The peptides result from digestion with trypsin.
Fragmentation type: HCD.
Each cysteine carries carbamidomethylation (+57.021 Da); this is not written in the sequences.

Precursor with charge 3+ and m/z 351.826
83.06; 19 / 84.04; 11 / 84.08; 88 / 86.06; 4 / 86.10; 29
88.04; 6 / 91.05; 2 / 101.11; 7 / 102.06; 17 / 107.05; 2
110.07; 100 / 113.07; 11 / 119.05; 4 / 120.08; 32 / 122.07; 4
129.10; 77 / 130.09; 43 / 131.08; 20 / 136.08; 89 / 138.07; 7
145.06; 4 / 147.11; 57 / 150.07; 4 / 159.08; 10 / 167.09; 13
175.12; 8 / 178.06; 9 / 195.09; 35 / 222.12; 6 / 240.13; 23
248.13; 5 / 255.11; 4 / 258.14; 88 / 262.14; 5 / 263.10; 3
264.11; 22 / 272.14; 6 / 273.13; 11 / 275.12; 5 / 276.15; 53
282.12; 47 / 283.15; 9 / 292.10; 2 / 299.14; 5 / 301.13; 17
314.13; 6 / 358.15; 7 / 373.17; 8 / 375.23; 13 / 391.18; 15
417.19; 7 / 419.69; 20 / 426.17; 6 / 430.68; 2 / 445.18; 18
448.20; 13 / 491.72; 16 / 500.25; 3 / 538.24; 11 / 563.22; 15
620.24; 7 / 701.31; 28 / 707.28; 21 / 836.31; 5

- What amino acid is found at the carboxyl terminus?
  Lysine, i.e. K.

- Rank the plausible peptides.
  ASGHYFDEK [99%]

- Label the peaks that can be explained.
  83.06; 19 ? / 84.04; 11 E-H2O immonium / 84.08; 88 K-NH3 immonium / 86.06; 4 ? / 86.10; 29 ?
88.04; 6 D immonium / 91.05; 2 ? / 101.11; 7 K immonium / 102.06; 17 E immonium / 107.05; 2 ?
110.07; 100 H immonium / 113.07; 11 ? / 119.05; 4 ? / 120.08; 32 F immonium / 122.07; 4 ?
129.10; 77 y_1-H2O+ / 130.09; 43 y_1-NH3+ / 131.08; 20 a_2+ / 136.08; 89 Y immonium / 138.07; 7 ?
145.06; 4 int. SG / 147.11; 57 y_1+ / 150.07; 4 ? / 159.08; 10 b_2+ / 167.09; 13 int. GH-CO
175.12; 8 ? / 178.06; 9 ? / 195.09; 35 int. GH / 222.12; 6 ? / 240.13; 23 ?
248.13; 5 ? / 255.11; 4 ? / 258.14; 88 y_2-H2O+ / 262.14; 5 ? / 263.10; 3 int. FD
264.11; 22 int. SGH-H2O / 272.14; 6 ? / 273.13; 11 int. HY-CO / 275.12; 5 ? / 276.15; 53 y_2+
282.12; 47 int. SGH / 283.15; 9 ? / 292.10; 2 ? / 299.14; 5 ? / 301.13; 17 int. HY
314.13; 6 ? / 358.15; 7 int. GHY / 373.17; 8 y_3-H2O+ / 375.23; 13 ? / 391.18; 15 y_3+
417.19; 7 ? / 419.69; 20 y_6++ / 426.17; 6 int. YFD / 430.68; 2 ? / 445.18; 18 int. SGHY
448.20; 13 y_7++ / 491.72; 16 y_8++ / 500.25; 3 ? / 538.24; 11 ? / 563.22; 15 int. HYFD
620.24; 7 ? / 701.31; 28 y_5+ / 707.28; 21 ? / 836.31; 5 ?

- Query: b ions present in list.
  b2.

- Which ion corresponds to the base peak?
  Assignment for m/z 110.07: H immonium, i.e. the immonium ion of histidine.

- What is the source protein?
  Pre-mRNA cleavage complex 2 protein Pcf11 (PCF11, O94913), residues 1185 to 1193.